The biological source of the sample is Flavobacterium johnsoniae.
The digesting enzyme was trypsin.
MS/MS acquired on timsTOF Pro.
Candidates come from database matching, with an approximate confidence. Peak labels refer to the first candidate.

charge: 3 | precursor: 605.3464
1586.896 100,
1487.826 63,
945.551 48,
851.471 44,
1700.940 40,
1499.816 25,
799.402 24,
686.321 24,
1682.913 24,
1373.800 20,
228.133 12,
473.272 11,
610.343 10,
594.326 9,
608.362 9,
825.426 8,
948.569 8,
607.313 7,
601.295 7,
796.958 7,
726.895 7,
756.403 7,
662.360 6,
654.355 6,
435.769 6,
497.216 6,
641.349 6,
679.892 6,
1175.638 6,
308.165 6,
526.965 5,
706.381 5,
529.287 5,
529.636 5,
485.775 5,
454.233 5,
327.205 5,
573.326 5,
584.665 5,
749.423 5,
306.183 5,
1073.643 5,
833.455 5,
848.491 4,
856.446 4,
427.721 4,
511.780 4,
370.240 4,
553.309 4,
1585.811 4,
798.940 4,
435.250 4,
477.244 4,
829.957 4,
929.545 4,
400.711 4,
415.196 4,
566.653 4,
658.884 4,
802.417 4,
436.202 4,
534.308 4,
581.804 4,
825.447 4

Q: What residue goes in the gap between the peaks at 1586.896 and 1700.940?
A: Observed 114.044, residue mass 114.043, matched to asparagine (N).

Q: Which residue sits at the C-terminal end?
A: The residue is lysine (K).

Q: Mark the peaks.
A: b2 at 228.133, b3 at 327.205, b9^2 at 435.250, y9^2 at 473.272, y16^3 at 529.636, y12^2 at 608.362, y13^2 at 658.884, y7 at 749.423, b17-H2O^2 at 825.447, y8 at 848.491, b9-H2O at 851.471, y9 at 945.551, y10 at 1073.643, y14 at 1373.800, y15 at 1487.826, y16 at 1586.896, y17-H2O at 1682.913, y17 at 1700.940

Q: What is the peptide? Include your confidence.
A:
#1 INVNGTAAKPVIMTASVK: 99%